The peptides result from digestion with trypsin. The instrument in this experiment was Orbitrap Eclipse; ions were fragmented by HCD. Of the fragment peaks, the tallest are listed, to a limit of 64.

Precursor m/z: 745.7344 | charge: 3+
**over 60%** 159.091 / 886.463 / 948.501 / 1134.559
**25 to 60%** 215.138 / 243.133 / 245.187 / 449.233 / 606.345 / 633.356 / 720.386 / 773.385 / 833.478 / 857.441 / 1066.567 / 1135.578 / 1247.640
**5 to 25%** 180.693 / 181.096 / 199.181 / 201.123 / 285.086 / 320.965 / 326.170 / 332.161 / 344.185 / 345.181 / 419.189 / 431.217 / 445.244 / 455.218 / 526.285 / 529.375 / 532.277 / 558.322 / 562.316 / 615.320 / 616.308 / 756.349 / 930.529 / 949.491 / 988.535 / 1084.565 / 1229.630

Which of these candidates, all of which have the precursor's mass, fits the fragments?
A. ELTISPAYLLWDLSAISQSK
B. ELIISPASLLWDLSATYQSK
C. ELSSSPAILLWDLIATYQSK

Option A: ELTISPAYLLWDLSAISQSK.

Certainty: high
Peak identities: 948.501 y9; 1134.559 y10; 159.091 Imm-W; 720.386 y7; 1247.640 y11; 449.233 y4; 215.138 a2; 833.478 y8; 633.356 y6; 857.441 b8-H2O; 243.133 b2; 332.161 internal PAY; 562.316 y5; 445.244 internal PAYL; 419.189 internal SPAY; 201.123 internal IS; 344.185 b3; 1229.630 y11-H2O; 526.285 b5-H2O; 615.320 y11-H2O 2+; 326.170 b3-H2O; 431.217 y4-H2O; 345.181 y3-NH3; 988.535 b9